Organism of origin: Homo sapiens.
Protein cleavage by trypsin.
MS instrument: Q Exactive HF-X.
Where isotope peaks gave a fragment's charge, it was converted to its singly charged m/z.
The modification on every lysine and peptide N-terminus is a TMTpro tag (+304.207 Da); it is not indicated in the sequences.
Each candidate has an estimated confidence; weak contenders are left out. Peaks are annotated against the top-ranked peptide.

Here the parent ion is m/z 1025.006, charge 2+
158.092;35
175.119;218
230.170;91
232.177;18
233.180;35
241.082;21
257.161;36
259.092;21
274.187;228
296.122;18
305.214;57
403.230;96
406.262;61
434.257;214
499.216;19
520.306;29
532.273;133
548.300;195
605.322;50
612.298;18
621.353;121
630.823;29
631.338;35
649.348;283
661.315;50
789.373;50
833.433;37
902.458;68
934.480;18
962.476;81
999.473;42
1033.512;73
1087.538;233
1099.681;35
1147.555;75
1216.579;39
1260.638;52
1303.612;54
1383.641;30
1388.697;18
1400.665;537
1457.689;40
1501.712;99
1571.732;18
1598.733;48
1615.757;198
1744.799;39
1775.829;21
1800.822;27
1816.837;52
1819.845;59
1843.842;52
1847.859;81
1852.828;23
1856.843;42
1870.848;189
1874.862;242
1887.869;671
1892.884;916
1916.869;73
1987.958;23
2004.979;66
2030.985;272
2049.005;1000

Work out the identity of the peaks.
175.119 y1 +R, 274.187 y2 +V, 403.230 y3 +E, 532.273 y4 +E, 661.315 y5 +E, 789.373 y6 +Q, 902.458 y7 +L, 1087.538 y9 +AN, 1216.579 y10 +E, 1303.612 y11 +S, 1400.665 y12 +P, 1501.712 y13 +T, 1615.757 y14 +N, 434.257 b1 +E, 548.300 b2 +N, 649.348 b3 +T, 833.433 b5 +PS, 962.476 b6 +E, 1033.512 b7 +A, 1147.555 b8 +N, 1260.638 b9 +L, 1388.697 b10 +Q, 1775.829 b13 +EEE, 158.092 y1-NH3, 257.161 y2-NH3, 999.473 y8-NH3, 1383.641 y12-NH3, 1598.733 y14-NH3, 631.338 b3-H2O, 406.262 a1, 520.306 a2, 621.353 a3, 934.480 a6, 2049.005 parent, 241.082 internal-EE-H2O, 259.092 internal-EE, 499.216 internal-PSEAN, 612.298 internal-PSEANL, 305.214 whole tag

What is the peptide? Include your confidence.
ENTPSEANLQEEEVR
Estimated probability: 0.99

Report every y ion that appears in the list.
y1, y2, y3, y4, y5, y6, y7, y9, y10, y11, y12, y13 and y14.

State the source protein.
RNA-binding protein with multiple splicing (RBPMS, Q93062), residues 10 to 24.

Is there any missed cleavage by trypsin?
There are none.

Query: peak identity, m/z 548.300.
What appears at m/z 548.300 is b2, namely the first 2 residues (EN), charge 1+.